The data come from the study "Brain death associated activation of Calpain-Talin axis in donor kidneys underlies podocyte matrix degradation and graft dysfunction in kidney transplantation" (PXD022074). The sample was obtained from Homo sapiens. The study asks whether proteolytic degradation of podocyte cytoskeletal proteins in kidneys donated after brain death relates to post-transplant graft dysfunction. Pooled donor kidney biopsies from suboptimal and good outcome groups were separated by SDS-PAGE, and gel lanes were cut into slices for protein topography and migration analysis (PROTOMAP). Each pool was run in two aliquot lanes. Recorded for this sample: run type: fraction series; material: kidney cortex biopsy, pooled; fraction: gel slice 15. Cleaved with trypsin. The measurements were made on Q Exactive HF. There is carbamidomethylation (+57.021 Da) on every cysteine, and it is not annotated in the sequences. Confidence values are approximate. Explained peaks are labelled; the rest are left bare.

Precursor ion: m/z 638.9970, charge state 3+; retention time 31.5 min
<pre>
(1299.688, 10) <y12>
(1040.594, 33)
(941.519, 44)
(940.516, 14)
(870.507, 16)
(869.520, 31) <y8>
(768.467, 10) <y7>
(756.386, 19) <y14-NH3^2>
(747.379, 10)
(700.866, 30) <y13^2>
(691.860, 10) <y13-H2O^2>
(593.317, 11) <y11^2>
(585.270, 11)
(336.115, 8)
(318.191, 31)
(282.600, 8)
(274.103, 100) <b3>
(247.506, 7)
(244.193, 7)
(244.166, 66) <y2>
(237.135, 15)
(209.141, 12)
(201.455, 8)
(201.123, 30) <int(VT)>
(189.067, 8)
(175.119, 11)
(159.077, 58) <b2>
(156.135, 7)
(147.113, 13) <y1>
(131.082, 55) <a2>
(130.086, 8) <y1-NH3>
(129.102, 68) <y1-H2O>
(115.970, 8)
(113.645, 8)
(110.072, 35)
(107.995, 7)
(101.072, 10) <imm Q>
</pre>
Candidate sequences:
1. SADLQTNGCVTTARPVPK (confident, 99%)
PTMs: only the fixed ones; Calculated mass: 1913.9629 Da; Explained intensity: 63%; Order not fixed by the main ion series: S1-A2, L4-Q5, G8-V10, T12-V16